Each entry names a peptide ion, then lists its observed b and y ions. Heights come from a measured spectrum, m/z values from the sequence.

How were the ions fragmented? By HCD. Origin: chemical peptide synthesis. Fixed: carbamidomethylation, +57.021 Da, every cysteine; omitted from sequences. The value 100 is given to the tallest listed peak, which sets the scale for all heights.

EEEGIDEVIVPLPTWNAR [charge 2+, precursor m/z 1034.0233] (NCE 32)
175.119 / 4 (y1)
259.092 / 9 (b2)
360.199 / 2 (y3)
388.135 / 2 (b3)
445.157 / 4 (b4)
546.278 / 3 (y4)
558.241 / 3 (b5)
673.268 / 4 (b6)
744.379 / 17 (y6)
802.310 / 5 (b7)
857.463 / 3 (y7)
901.379 / 8 (b8)
954.516 / 100 (y8)
1053.584 / 34 (y9)
1166.668 / 34 (y10)
1265.736 / 11 (y11)
1394.779 / 5 (y12)
1509.806 / 12 (y13)

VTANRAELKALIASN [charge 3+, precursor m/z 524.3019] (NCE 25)
133.061 / 100 (y1)
201.123 / 24 (b2)
220.093 / 58 (y2)
271.656 / 1 (b5++)
272.160 / 1 (b3)
291.130 / 8 (y3)
307.174 / 1 (b6++)
371.696 / 2 (b7++)
386.203 / 2 (b4)
404.214 / 3 (y4)
415.261 / 1 (y8++)
428.238 / 1 (b8++)
479.782 / 1 (y9++)
492.285 / 2 (b9++)
517.298 / 1 (y5)
527.804 / 9 (b10++)
542.305 / 2 (b5)
584.346 / 19 (b11++)
588.335 / 1 (y6)
593.351 / 1 (y11++)
613.342 / 2 (b6)
640.888 / 22 (b12++)
650.373 / 4 (y12++)
676.406 / 32 (b13++)
685.891 / 50 (y13++)
716.430 / 1 (y7)
719.922 / 30 (b14++)
736.415 / 34 (y14++)
742.384 / 8 (b7)
829.514 / 1 (y8)
855.468 / 16 (b8)
958.557 / 1 (y9)
983.563 / 2 (b9)
1054.600 / 1 (b10)
1167.684 / 1 (b11)

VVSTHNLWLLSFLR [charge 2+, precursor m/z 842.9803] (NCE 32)
175.119 / 19 (y1)
199.144 / 28 (b2)
286.176 / 6 (b3)
288.203 / 5 (y2)
435.271 / 8 (y3)
522.303 / 25 (y4)
524.283 / 12 (b5)
635.388 / 31 (y5)
638.326 / 20 (b6)
649.872 / 44 (y10++)
700.396 / 14 (y11++)
743.912 / 37 (y12++)
748.472 / 40 (y6)
751.410 / 16 (b7)
793.446 / 17 (y13++)
934.551 / 86 (y7)
937.489 / 7 (b8)
1047.635 / 51 (y8)
1050.573 / 6 (b9)
1161.678 / 100 (y9)
1163.657 / 6 (b10)
1298.737 / 36 (y10)
1399.784 / 9 (y11)
1486.817 / 32 (y12)

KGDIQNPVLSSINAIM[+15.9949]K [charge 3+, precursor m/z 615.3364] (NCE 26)
147.113 / 6 (y1)
271.650 / 1 (b5++)
294.148 / 9 (y2)
328.672 / 14 (b6++)
353.202 / 1 (y6++)
377.198 / 31 (b7++)
396.718 / 1 (y7++)
407.232 / 4 (y3)
414.235 / 1 (b4)
426.732 / 19 (b8++)
440.234 / 3 (y8++)
478.269 / 5 (y4)
483.274 / 11 (b9++)
496.776 / 4 (y9++)
526.790 / 3 (b10++)
542.293 / 5 (b5)
592.312 / 26 (y5)
594.836 / 3 (y11++)
656.336 / 100 (b6)
705.396 / 15 (y6)
719.388 / 3 (b14++)
753.389 / 1 (b7)
792.428 / 19 (y7)
849.448 / 1 (b16++)
852.457 / 41 (b8)
879.460 / 51 (y8)
965.541 / 10 (b9)
992.544 / 61 (y9)
1052.573 / 2 (b10)
1139.605 / 2 (b11)

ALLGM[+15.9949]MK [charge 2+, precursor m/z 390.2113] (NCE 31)
147.113 / 24 (y1)
185.128 / 65 (b2)
278.153 / 26 (y2)
298.151 / 5 (y5++)
298.213 / 1 (b3)
425.189 / 18 (y3)
482.210 / 93 (y4)
595.294 / 100 (y5)
708.378 / 5 (y6)